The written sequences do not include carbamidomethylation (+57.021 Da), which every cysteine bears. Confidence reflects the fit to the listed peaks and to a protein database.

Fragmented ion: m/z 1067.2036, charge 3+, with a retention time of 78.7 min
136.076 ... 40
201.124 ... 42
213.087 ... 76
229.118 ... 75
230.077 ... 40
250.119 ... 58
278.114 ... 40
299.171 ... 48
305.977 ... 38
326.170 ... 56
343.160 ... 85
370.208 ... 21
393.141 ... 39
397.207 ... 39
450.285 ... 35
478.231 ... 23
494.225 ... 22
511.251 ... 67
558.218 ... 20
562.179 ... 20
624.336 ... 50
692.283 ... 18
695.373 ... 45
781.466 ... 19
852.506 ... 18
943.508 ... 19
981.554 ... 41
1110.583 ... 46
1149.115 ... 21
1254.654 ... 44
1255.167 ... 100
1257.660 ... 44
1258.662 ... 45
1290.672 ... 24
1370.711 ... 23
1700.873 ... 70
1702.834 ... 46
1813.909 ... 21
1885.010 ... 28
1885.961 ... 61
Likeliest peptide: LDNYDAPDIANIAISNELFEEAFAIFRK
Posterior probability: 0.90
Lower-ranked matches: none found
Modifications: none
Chemical formula: C146H219N35O46
Error: +0.5 ppm
Share of listed intensity explained: 58%
Backbone bonds with an ion: 11 of 27
Protein's organism: Homo sapiens
Observed mass: 3198.589 Da
Residues the ladder does not order: L1-D2, Y4-A6, P7-I12, A13-I14, S15-L18, F23-I25, F26-K28
Explained peaks:
ion	m/z
immonium Y	136.076
a2	201.124
b2	229.118
internal-IAN	299.171
internal-PDI	326.170
b3	343.160
internal-ANIA	370.208
internal-DNY	393.141
internal-APDI	397.207
y3	450.285
internal-PDIAN	511.251
internal-PDIANI	624.336
b6	692.283
y6	781.466
y7	852.506
y8	981.554
y9	1110.583
y22++	1254.654
y10	1257.660
y10 13C	1258.662
y14	1700.873
y16	1885.010

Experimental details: The specimen is from Homo sapiens. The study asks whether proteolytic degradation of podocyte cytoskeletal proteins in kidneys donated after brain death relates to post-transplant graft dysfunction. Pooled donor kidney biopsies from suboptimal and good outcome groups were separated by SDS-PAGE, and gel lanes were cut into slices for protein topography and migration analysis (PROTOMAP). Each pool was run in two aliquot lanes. Sample details: run type: fraction series; material: kidney cortex biopsy, pooled; fraction: gel slice 05. Protease used: trypsin. The instrument in this experiment was Q Exactive HF.